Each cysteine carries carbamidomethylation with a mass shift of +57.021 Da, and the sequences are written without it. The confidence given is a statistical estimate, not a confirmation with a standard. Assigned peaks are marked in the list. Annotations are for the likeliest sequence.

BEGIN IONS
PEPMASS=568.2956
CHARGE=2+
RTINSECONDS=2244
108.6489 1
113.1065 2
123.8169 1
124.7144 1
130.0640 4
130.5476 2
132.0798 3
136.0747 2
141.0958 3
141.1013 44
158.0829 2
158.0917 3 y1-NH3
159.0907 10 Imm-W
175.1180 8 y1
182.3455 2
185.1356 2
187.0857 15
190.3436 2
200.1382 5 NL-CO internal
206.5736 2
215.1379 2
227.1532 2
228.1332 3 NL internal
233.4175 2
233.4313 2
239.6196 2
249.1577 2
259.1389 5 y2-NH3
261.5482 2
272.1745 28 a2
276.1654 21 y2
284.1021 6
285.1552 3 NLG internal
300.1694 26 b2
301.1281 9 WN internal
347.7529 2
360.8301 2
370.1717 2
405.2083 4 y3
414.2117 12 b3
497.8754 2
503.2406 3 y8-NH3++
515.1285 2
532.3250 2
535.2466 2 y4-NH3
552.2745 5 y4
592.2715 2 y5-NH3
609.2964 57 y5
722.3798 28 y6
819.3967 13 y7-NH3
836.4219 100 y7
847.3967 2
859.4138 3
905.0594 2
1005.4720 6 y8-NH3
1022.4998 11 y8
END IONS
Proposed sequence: LWNLGFETR [firm, 99%]
PTMs: none; Precursor mass error: -4.9 ppm; Bonds covered: 8 of 8; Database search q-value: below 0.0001; Species: Flavobacterium johnsoniae; Residues the ladder does not order: none

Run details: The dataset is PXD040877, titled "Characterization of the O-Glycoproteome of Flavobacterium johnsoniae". The sample was obtained from Flavobacterium johnsoniae UW101. Sample details: strain: UW101; material: soluble fraction; extract: SDS-PAGE gel bands, trypsin digest. Proteins were subjected to digestion with trypsin. Mass spectrometer used: Orbitrap Fusion Lumos.